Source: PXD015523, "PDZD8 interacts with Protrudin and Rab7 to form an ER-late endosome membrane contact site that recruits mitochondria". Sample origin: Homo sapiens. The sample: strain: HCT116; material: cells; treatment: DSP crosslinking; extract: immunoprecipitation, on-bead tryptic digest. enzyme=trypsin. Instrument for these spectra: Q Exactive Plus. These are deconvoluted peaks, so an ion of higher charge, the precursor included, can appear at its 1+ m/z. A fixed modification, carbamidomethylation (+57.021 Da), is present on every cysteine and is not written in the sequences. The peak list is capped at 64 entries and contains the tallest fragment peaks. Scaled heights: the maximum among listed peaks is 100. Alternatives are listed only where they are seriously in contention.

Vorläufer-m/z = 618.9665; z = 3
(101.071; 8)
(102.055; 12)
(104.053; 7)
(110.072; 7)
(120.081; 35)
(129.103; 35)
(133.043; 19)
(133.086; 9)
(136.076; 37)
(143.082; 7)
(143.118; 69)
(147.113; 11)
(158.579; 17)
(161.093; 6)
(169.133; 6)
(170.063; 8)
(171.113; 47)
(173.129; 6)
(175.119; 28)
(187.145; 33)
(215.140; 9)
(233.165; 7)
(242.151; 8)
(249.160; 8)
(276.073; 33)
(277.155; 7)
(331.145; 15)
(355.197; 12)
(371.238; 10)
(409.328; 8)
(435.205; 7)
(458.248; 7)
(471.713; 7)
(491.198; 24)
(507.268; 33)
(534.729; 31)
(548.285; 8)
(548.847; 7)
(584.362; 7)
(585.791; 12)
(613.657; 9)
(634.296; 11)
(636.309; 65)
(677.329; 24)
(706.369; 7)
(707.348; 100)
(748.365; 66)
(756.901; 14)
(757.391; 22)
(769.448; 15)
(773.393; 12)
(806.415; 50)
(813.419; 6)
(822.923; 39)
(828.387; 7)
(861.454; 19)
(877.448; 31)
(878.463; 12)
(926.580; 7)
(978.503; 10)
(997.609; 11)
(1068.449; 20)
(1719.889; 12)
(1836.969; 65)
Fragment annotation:
ion	m/z
y6+	707.348
a2+	143.118
y5+	636.309
y7+	806.415
b2+	171.113
y4+	507.268
y8+	877.448
y1+	175.119
C(cam) immonium	133.043
b3+	331.145
E immonium	102.055
y9+	978.503
AVA internal	242.151
M immonium	104.053
Match: AVCMLSNTTAVAEAW[Trp->Kynurenin]AR - probable, 85%
Elemental formula: C77H127N23O26S2; Bond coverage: 9 of 16; Protein: Tubulin alpha-1C chain (TUBA1C, Q9BQE3); Position in protein: 374-390; Measured neutral mass: 1853.878 Da